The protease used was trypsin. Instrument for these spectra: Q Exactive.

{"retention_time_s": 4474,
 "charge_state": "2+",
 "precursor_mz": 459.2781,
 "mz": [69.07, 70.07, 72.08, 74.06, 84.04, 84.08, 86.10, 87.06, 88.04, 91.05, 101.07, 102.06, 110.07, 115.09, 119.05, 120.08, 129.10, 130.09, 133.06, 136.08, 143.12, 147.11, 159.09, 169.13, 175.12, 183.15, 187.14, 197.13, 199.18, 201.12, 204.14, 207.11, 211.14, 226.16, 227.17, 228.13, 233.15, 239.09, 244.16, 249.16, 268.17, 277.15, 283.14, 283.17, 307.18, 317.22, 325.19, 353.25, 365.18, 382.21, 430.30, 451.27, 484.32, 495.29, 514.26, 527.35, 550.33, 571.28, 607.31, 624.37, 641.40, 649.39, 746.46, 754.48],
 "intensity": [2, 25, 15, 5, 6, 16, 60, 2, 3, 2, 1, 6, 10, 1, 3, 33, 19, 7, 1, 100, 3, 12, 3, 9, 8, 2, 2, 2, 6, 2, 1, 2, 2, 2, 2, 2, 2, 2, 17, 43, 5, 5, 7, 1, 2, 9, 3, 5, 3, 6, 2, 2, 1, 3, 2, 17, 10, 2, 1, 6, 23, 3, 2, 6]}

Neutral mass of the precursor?
916.542 Da, where the mass equals 2 times (m/z − 1.00728).

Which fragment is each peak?
immonium P = 70.07; immonium K-NH3 = 84.08; immonium L/I = 86.10; immonium N = 87.06; y1-H2O = 129.10; y1-NH3 = 130.09; immonium Y = 136.08; y1 = 147.11; internal PL-CO = 183.15; internal PL = 211.14; internal IN = 228.13; a2 = 249.16; internal PLG = 268.17; b2 = 277.15; y3 = 317.22; internal INP = 325.19; internal NPLG = 382.21; y4 = 430.30; y5 = 527.35; y6-NH3 = 624.37; y6 = 641.40; y7 = 754.48

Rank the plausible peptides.
YINPLGIK, near certain

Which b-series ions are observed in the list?
b2.

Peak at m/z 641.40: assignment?
The peak at m/z 641.40 belongs to y6, i.e. the last 6 residues (NPLGIK), charge 1+.

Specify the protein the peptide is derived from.
beta-glucosidase (MEDL_24477, A0A8S3RN05), residues 1068 to 1075.